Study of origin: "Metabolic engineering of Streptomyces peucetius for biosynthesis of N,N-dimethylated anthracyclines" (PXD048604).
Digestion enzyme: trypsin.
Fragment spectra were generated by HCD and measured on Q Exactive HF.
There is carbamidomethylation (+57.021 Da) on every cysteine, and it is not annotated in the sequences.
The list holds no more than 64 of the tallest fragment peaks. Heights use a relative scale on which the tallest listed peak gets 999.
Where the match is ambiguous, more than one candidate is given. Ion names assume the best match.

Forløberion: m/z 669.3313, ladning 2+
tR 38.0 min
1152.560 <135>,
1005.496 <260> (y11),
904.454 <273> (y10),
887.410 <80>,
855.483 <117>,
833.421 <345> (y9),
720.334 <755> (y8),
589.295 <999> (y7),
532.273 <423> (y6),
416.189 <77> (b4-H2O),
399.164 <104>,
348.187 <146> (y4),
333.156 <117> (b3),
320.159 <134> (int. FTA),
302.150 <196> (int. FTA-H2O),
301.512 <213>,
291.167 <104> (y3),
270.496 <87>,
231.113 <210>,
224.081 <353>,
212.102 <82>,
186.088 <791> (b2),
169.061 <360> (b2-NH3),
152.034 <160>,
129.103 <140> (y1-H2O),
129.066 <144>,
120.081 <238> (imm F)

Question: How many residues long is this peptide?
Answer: 14 residues.

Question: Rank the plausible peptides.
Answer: GQFTAIMGPSGSGK (0.99)

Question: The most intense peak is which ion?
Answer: m/z 589.295 corresponds to y7, i.e. the last 7 residues (GPSGSGK), charge 1+.

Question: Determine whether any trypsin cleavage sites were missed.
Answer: None present.

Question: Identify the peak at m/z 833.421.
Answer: The peak at m/z 833.421 is the ion y9, which here means the last 9 residues (IMGPSGSGK), charge 1+.

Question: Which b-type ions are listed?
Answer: b2 and b3.